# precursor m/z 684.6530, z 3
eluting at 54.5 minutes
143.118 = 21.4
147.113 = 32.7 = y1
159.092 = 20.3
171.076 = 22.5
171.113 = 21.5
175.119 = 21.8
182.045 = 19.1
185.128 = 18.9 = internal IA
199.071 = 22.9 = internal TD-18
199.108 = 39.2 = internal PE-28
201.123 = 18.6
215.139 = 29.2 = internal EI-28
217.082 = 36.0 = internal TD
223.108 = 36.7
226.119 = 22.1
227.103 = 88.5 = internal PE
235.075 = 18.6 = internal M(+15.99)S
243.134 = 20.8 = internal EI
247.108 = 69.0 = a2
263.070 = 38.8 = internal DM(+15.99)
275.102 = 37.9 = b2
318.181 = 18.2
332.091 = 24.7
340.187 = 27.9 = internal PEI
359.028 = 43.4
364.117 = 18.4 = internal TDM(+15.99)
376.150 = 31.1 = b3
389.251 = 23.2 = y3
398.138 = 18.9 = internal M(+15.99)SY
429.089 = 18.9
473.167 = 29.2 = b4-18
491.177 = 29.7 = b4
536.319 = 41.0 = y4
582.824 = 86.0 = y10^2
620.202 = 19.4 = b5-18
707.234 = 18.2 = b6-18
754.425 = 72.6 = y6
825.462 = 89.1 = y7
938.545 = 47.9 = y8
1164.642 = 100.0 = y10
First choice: (-17.03)-QYTDM(+15.99)SYPEIAAFFNKK
Match probability: 0.99
Other contenders: none
Chemical formula: C95H134N20O29S; Precursor error: +1.2 ppm; Bond coverage: 10 of 16; Source protein: Chromosomal replication initiator protein DnaA (dnaA, B5Y6N7); Location: 491-507; Species: Coprothermobacter proteolyticus; Measured neutral mass: 2050.937 Da

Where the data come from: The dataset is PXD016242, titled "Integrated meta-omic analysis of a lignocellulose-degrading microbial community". Conditions of this sample: organism: SEM1b microbial consortium (Ruminiclostridium thermocellum, Coprothermobacter proteolyticus, Methanothermobacter thermautotrophicus and others); material: cells from culture; medium: spruce cellulose medium; time: 23 h. Peptides were generated by digestion with trypsin. These are HCD spectra acquired on Q Exactive.